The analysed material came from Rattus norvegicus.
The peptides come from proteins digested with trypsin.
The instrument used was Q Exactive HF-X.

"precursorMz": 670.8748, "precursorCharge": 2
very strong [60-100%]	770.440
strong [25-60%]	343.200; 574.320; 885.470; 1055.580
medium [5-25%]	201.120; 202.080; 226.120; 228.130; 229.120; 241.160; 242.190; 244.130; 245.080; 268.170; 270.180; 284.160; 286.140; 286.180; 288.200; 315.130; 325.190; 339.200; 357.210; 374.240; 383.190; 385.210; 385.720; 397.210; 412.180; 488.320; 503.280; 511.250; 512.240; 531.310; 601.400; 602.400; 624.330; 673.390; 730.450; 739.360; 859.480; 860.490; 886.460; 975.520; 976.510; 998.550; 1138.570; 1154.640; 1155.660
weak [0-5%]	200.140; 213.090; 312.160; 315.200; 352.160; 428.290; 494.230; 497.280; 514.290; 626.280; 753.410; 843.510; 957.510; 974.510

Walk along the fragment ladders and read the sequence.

Neutral mass 1339.735 Da (precursor m/z 670.8748, 2+).

y series (read from the C-terminus; start 19.018, water plus a proton):
y 374.240: +355.222 = a gap that this step does not resolve
y 503.280: +129.040 = E
y 574.320: +71.040 = A
y 673.390: +99.070 = V
y 770.440: +97.050 = P
y 885.470: +115.030 = D
y 998.550: +113.080 = L/I
y 1055.580: +57.030 = G
y 1154.640: +99.060 = V
The whole peptide (MH+) lies 186.10 above the last y ion, matching a gap that may be S + V (this step gives no order)

From the N-terminus, the b series, with one proton (1.007) as its origin:
b 286.180: +285.173 = a gap that this step does not resolve
b 343.200: +57.020 = G

These steps get as far as [186.10 Da]VGLDPVAE[355.222 Da], leaving the gaps open. Read L as L or I.

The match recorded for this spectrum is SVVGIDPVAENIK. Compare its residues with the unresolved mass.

- SV: calculated 186.100, observed 186.10
- NIK: calculated 355.222, observed 355.222
Whole peptide: calculated 1339.735 Da, measured 1339.735.

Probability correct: 0.99
Ion assignments: 229.12: internal-ID; 268.17: b3-18; 270.18: internal-VGI; 286.14: internal-GID; 286.18: b3; 315.13: internal-AEN; 315.20: a4; 325.19: b4-18; 343.20: b4; 357.21: y3-17; 374.24: y3; 383.19: internal-GIDP; 385.21: internal-VGID; 385.72: y7^2; 397.21: internal-PVAE; 503.28: y4; 511.25: internal-PVAEN; 574.32: y5; 673.39: y6; 753.41: y7-17; 770.44: y7; 885.47: y8; 998.55: y9; 1055.58: y10; 1154.64: y11